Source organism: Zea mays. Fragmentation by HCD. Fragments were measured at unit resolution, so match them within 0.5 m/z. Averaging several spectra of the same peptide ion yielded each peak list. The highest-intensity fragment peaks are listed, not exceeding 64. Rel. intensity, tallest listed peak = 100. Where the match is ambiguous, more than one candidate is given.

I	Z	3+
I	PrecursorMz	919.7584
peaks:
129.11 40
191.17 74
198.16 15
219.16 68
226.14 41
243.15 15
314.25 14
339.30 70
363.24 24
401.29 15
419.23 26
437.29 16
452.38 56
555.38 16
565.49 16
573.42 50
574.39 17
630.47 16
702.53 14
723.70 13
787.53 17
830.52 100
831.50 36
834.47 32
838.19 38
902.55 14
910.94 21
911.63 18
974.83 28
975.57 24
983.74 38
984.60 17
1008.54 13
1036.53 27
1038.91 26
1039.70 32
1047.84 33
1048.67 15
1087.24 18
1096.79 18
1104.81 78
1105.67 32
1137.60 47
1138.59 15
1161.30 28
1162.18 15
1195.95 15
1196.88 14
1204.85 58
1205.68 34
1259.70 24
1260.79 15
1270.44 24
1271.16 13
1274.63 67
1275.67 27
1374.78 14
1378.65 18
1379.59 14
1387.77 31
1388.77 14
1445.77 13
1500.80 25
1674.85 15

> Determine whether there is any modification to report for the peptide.
Yes. Modification list: carbamidomethylation on C19.

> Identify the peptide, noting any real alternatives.
AFMSLNQQYTQADASRDPC[Carbamidomethyl]PLSEK [very strong]

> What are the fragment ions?
129.11: y1-H2O, 191.17: a2, 219.16: b2, 363.24: y3, 419.23: b4-H2O, 437.29: b4, 555.38: y5-H2O, 573.42: y5, 574.39: y5 13C, 630.47: y11²⁺, 723.70: y13²⁺, 787.53: y14²⁺, 830.52: y7, 831.50: y7 13C, 838.19: y15²⁺, 902.55: b8-H2O, 983.74: y17²⁺, 1047.84: y18²⁺, 1104.81: y19²⁺, 1161.30: y20²⁺, 1204.85: y21²⁺, 1259.70: y11, 1260.79: y11 13C, 1270.44: y22²⁺, 1374.78: y12, 1445.77: y13, 1674.85: y15